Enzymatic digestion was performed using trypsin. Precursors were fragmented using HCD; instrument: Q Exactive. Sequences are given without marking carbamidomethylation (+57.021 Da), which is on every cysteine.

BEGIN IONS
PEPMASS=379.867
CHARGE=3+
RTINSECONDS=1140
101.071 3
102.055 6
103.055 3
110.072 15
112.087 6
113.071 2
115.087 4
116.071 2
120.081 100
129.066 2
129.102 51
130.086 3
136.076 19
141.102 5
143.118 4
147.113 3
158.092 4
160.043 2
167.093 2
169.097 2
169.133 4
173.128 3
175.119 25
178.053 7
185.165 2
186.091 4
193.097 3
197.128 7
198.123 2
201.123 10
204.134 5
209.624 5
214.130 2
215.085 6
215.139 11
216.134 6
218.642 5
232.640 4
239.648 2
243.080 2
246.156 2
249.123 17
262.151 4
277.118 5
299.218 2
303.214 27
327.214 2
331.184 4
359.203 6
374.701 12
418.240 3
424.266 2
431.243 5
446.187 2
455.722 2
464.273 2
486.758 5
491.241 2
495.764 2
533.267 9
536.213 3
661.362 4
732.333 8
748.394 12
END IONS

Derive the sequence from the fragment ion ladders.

The uncharged mass of the precursor at m/z 379.867 (3+) is 1136.579 Da.

y ions, from the C-terminus, starting at water plus a proton (19.018):
y1 175.119: +156.101 = R
y2 303.214: +128.095 = K
y3 418.240: +115.026 = D
y4 533.267: +115.027 = D
y5 661.362: +128.095 = K
y6 748.394: +87.032 = S
The whole peptide (MH+) lies 389.19 above the last y ion, matching a gap, not read here

The steps fix [gap 389.19]SKDDKR, where a mass stands for residues that they leave open.

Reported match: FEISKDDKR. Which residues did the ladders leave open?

FEI accounts for the 389.19 gap (calc. 389.195).
Its calculated mass is 1136.583 Da, and the precursor gives 1136.579.

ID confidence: firm, 99%
Peaks accounted for: [(175.119, "y(1)"), (303.214, "y(2)"), (418.240, "y(3)"), (209.624, "y(3)++"), (533.267, "y(4)"), (661.362, "y(5)"), (331.184, "y(5)++"), (748.394, "y(6)"), (374.701, "y(6)++"), (431.243, "y(7)++"), (495.764, "y(8)++"), (277.118, "b(2)"), (158.092, "y(1)-NH3"), (486.758, "y(8)-H2O++"), (249.123, "a(2)"), (173.128, "int(IS-CO)"), (198.123, "int(SK-H2O)"), (201.123, "int(IS)"), (216.134, "int(SK)"), (446.187, "int(SKDD)"), (102.055, "E immonium"), (112.087, "R-NH3 immonium"), (120.081, "F immonium")]